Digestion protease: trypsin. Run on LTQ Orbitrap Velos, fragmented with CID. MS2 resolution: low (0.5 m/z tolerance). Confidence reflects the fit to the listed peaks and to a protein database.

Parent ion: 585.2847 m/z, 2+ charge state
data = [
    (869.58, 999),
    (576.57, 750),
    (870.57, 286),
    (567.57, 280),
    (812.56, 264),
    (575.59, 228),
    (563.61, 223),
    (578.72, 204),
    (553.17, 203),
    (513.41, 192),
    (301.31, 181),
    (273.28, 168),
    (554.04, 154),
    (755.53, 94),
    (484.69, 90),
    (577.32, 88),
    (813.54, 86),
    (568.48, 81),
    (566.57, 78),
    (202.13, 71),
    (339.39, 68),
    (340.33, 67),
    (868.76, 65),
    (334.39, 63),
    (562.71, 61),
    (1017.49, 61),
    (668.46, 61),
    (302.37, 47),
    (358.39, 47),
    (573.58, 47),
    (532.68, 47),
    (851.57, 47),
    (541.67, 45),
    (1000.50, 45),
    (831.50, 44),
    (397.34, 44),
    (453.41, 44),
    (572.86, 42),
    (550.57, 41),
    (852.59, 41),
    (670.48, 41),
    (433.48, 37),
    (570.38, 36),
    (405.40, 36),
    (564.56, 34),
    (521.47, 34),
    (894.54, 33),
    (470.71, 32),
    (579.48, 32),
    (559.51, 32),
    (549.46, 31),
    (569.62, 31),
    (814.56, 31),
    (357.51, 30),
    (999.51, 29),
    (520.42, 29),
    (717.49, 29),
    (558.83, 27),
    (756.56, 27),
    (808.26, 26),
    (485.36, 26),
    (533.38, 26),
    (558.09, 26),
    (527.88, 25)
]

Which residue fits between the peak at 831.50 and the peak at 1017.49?
Taking the difference yields 185.99, in agreement with tryptophan (W), residue mass 186.08.

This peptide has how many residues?
Residue count: 12.

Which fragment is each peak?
[(869.58, "y8"), (576.57, "prec-18(2+)"), (870.57, "y8+i"), (812.56, "y7"), (513.41, "y10(2+)"), (301.31, "b4"), (273.28, "a4"), (755.53, "y6"), (813.54, "y7+i"), (202.13, "b3"), (339.39, "y2"), (1017.49, "b11"), (668.46, "y5"), (358.39, "b5"), (851.57, "y8-18"), (1000.50, "b11-17"), (831.50, "b10"), (397.34, "b6-18"), (453.41, "y3"), (999.51, "b11-18"), (717.49, "b9"), (756.56, "y6+i")]

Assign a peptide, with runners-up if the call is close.
- SGGVGGSNTNWK[Label:13C(6)] (0.99)

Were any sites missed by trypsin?
No missed sites.

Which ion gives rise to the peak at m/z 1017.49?
The ion b11 accounts for m/z 1017.49: the first 11 residues (SGGVGGSNTNW), charge 1+.